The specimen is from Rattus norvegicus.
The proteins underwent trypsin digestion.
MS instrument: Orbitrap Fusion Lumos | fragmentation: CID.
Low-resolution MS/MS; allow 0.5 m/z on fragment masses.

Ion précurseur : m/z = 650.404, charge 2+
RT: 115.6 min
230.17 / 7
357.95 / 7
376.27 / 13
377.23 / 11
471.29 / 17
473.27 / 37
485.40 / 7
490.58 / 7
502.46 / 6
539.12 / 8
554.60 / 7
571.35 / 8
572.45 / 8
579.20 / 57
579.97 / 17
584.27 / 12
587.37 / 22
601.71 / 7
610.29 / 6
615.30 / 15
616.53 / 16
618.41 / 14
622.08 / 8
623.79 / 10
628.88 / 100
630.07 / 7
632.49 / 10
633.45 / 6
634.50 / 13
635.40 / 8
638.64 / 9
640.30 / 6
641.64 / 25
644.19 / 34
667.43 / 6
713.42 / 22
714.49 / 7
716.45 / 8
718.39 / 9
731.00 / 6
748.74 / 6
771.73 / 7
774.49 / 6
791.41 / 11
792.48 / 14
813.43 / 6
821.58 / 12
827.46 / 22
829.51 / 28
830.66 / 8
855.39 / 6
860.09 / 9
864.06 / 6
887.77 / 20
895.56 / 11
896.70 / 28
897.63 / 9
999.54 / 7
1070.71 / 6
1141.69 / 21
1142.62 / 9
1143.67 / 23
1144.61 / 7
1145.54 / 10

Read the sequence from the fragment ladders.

Precursor at m/z 650.404 and 2+, hence neutral mass 1298.793 Da.

The y-ion series, read from the C-terminus, with a start of 19.018 (water plus a proton):
y1 376.27: +357.25 = K(+229.16)
y2 473.27: +97.00 = P
y3 587.37: +114.10 = N
y4 716.45: +129.08 = E
y5 829.51: +113.06 = L/I
y7 999.54: +170.03 = a gap, perhaps A + V, or G + L/I
From the last y ion to the whole peptide (MH+): 300.26 = A with the terminal +229.16

Series: b; read from: N-terminus; start: a proton (1.007):
b? 471.29: +470.28 = a gap, perhaps L/I + Q, after taking off the terminal +229.16
b? 584.27: +112.98 = L/I
b? 713.42: +129.15 = E
b? 827.46: +114.04 = N
Between the last b ion and the whole peptide (MH+ - H2O): 454.33 = a gap, perhaps K(+229.16) + P

What the steps support is (+229.16)-A{170.03}LENPK(+229.16); they leave the rest open. L stands for leucine or isoleucine, which have the same mass.

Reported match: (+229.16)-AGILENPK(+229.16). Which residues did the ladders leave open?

- GI: calculated 170.106, observed 170.03
Its calculated mass is 1298.796 Da, and the precursor gives 1298.793.

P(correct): 99%
Annotation:
y_1: 376.27
b_3: 471.29
y_2: 473.27
b_4: 584.27
y_3: 587.37
prec-H2O(2+): 641.64
b_5: 713.42
b_5 isotope: 714.49
y_4: 716.45
b_6: 827.46
y_5: 829.51
y_5 isotope: 830.66
y_7: 999.54